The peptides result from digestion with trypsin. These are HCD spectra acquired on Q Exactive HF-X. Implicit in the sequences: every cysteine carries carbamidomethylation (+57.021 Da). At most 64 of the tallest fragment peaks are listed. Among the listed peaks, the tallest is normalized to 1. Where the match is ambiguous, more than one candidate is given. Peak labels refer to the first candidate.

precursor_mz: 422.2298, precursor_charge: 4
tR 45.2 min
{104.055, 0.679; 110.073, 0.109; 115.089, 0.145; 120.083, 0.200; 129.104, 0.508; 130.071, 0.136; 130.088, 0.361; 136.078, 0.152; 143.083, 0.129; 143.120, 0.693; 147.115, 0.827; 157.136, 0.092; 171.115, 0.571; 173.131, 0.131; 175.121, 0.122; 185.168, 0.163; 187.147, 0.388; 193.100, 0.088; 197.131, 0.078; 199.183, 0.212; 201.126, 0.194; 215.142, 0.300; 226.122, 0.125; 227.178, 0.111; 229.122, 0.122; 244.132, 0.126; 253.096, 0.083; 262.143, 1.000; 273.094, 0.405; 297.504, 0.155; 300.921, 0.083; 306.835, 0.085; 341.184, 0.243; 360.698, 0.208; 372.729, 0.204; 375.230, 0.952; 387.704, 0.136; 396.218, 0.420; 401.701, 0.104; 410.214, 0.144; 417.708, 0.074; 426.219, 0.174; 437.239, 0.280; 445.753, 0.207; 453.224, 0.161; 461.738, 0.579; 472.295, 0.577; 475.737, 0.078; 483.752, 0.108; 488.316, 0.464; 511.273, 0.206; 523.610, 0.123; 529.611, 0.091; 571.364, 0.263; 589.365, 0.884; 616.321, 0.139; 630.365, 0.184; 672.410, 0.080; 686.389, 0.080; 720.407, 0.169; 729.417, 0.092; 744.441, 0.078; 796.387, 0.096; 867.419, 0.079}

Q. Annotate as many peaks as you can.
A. 147.115 (y1 +K); 262.143 (y2 +D); 375.230 (y3 +L); 488.316 (y4 +L); 589.365 (y5 +T); 720.407 (y6 +M); 529.611 (y14^3); 171.115 (b2 +VA); 483.752 (b9^2); 129.104 (y1-H2O); 130.088 (y1-NH3); 244.132 (y2-H2O); 143.120 (a2); 115.089 (internal-AA-CO); 143.083 (internal-AA); 187.147 (internal-TL-CO); 197.131 (internal-TL-H2O); 199.183 (internal-LL-CO); 201.126 (internal-LD-CO); 215.142 (internal-TL); 227.178 (internal-LL); 229.122 (internal-LD); 253.096 (internal-DH); 104.055 (imm. M); 110.073 (imm. H)

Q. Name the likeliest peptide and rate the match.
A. VAADHKVNMMTLLDK
Match confidence: confident
Close rivals: -